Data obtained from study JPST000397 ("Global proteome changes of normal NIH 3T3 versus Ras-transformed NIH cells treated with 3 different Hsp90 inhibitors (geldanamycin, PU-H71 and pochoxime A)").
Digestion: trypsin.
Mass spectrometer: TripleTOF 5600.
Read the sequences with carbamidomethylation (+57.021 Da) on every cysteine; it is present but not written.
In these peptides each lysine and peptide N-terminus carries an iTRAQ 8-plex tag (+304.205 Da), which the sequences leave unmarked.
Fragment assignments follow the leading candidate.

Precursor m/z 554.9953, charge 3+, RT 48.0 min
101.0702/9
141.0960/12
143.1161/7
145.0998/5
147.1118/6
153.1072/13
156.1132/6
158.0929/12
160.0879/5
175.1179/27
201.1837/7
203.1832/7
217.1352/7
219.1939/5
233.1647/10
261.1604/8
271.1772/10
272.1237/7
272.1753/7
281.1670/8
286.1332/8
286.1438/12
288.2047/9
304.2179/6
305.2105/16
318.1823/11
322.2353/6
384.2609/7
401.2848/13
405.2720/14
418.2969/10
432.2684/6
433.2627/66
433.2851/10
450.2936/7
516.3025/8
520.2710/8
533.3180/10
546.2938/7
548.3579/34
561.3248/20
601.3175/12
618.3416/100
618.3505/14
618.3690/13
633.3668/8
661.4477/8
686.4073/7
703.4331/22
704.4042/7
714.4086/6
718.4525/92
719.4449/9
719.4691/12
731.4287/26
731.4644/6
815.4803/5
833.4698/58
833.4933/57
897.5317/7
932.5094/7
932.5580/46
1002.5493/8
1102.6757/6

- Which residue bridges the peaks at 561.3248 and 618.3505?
  They sit 57.0257 apart, and that matches glycine (G) (residue mass 57.0215).

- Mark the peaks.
  175.1179 [y1]; 288.2047 [y2]; 401.2848 [y3]; 548.3579 [y4]; 661.4477 [y5]; 718.4525 [y6]; 833.4933 [y7]; 932.5580 [y8]; 1102.6757 [y10]; 433.2627 [b1]; 561.3248 [b2]; 618.3505 [b3]; 731.4287 [b4]; 1002.5493 [b7]; 158.0929 [y1-NH3]; 271.1772 [y2-NH3]; 384.2609 [y3-NH3]; 815.4803 [y7-H2O]; 601.3175 [b3-NH3]; 714.4086 [b4-NH3]; 405.2720 [a1]; 233.1647 [int LF-CO]; 261.1604 [int LF]; 272.1237 [int VDG]; 318.1823 [int GLF]; 101.0702 [Imm-Q]; 305.2105 [intact tag]

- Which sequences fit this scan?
  1. QQGLVDGLFLLR 99%